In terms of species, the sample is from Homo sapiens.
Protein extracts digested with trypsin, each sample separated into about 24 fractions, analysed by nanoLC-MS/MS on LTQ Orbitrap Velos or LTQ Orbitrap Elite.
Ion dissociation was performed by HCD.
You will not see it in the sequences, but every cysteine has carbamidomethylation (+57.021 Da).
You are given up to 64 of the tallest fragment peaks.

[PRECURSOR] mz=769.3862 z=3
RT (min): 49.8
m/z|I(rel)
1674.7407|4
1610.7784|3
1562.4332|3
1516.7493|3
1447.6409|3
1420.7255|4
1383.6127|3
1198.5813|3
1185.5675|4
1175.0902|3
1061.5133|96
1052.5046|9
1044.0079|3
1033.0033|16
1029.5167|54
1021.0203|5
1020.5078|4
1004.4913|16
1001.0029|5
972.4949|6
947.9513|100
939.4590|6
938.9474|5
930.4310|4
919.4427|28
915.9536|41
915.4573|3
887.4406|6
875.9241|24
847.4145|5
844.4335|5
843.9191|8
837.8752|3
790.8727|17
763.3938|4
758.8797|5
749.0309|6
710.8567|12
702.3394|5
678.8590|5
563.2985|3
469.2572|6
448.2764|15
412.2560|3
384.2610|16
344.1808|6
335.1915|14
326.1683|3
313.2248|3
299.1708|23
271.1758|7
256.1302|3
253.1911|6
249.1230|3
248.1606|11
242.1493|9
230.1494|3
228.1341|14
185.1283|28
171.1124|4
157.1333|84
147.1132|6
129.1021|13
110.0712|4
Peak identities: [(147.1132, "y1"), (248.1606, "y2"), (335.1915, "y3"), (448.2764, "y4"), (563.2985, "y5"), (710.8567, "y12^2"), (790.8727, "y13^2"), (847.4145, "y14^2"), (875.9241, "y15^2"), (919.4427, "y16^2"), (947.9513, "y17^2"), (1004.4913, "y18^2"), (1033.0033, "y19^2"), (1061.5133, "y20^2"), (185.1283, "b2"), (242.1493, "b3"), (299.1708, "b4"), (412.2560, "b5"), (129.1021, "y1-18"), (230.1494, "y2-18"), (678.8590, "y12-64^2"), (702.3394, "y12-17^2"), (1516.7493, "y13-64"), (887.4406, "y16-64^2"), (915.9536, "y17-64^2"), (938.9474, "y17-18^2"), (972.4949, "y18-64^2"), (1001.0029, "y19-64^2"), (1029.5167, "y20-64^2"), (1052.5046, "y20-18^2"), (157.1333, "a2"), (271.1758, "a4"), (384.2610, "a5"), (171.1124, "int. LG"), (228.1341, "int. LGG"), (326.1683, "int. ETL-18"), (344.1808, "int. ETL")]
Best hit: ALGGLGSGICPNRETLM(ox)DLSTK
Estimated confidence: 99%
Precursor error: -1.7 ppm; Explained intensity: 87%; Bonds covered: 14 of 21; Order taken from the database: A1-L2, P11-M17